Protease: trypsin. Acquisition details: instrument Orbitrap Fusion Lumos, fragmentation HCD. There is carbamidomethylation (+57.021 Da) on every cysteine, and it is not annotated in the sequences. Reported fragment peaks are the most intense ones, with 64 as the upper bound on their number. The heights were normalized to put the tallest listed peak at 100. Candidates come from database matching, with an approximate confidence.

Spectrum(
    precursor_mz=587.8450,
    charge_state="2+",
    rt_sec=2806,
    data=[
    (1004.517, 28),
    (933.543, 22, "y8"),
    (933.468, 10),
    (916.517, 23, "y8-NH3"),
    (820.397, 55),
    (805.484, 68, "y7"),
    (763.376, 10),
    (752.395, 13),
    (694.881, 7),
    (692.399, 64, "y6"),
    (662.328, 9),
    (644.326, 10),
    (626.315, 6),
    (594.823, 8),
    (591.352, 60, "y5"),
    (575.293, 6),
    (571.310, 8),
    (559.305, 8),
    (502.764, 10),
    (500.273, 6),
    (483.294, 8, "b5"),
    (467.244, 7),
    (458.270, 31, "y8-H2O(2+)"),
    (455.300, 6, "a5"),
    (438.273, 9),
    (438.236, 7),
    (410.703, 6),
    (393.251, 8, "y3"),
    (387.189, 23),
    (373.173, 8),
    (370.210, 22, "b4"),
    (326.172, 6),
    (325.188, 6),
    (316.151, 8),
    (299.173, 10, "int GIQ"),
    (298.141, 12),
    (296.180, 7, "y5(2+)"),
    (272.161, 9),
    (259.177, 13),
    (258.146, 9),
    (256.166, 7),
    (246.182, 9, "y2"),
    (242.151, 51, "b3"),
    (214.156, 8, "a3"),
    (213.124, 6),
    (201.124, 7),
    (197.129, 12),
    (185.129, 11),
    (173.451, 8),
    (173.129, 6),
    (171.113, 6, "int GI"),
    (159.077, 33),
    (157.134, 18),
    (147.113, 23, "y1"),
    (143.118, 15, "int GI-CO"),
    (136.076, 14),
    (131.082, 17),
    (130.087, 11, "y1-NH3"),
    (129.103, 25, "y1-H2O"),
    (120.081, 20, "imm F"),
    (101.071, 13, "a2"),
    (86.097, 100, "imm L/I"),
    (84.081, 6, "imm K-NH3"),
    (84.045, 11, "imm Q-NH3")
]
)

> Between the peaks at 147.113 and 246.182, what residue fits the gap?
A difference of 99.069 is observed; it matches valine (V), residue mass 99.068.

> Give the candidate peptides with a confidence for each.
  AGIQLTPTFVK: 99%